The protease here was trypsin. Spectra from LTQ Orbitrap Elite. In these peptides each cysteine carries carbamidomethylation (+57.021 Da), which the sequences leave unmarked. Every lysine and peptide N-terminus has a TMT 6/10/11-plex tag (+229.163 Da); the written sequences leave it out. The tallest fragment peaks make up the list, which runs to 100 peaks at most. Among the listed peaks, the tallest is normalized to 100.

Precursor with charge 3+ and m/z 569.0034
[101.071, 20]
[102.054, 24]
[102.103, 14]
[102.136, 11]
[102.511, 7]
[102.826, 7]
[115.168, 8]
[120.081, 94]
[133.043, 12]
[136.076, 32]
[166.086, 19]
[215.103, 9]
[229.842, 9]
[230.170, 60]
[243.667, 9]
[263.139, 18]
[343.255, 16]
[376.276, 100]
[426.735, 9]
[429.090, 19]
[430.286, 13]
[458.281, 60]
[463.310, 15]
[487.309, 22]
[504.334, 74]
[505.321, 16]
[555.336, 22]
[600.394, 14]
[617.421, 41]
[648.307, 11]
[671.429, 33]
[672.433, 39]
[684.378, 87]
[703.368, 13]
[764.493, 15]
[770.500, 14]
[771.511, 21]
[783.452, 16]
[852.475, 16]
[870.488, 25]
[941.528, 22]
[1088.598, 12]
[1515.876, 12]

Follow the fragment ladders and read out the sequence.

The precursor is at m/z 569.0034, its charge is 3+, and its neutral mass is 1703.988 Da.

Start at 19.018 (water plus a proton) and follow the y series from the C-terminus:
y1 376.276: +357.258 = K(+229.16)
y2 504.334: +128.058 = Q
y3 617.421: +113.087 = L/I
y4 764.493: +147.072 = F
Between the last y ion and the whole peptide (MH+): 940.50 = an unread stretch

Series: b; read from: N-terminus; start: a proton (1.007):
b1 343.255: +342.248 = L/I with the terminal +229.16
b2 458.281: +115.026 = D
b3 555.336: +97.055 = P
b4 684.378: +129.042 = E
b5 783.452: +99.074 = V
b6 870.488: +87.036 = S
b7 941.528: +71.040 = A
b8 1088.598: +147.070 = F
From the last b ion to the whole peptide (MH+ - H2O): 598.39 = an unread stretch

With a calculated mass of 1703.986 Da, IDPEVSAFLQK is the matched peptide. The steps do not tell L from I, so the letters chosen there are not shown by the ladders.

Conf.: very strong, 99%
Annotated peaks:
* 376.28 = y1
* 120.08 = imm F
* 684.38 = b4
* 504.33 = y2
* 230.17 = whole tag
* 458.28 = b2
* 617.42 = y3
* 870.49 = b6
* 102.05 = imm E
* 487.31 = y2-NH3
* 941.53 = b7
* 555.34 = b3
* 101.07 = imm Q
* 852.48 = b6-H2O
* 783.45 = b5
* 343.26 = b1
* 764.49 = y4
* 600.39 = y3-NH3
* 430.29 = a2
* 1088.60 = b8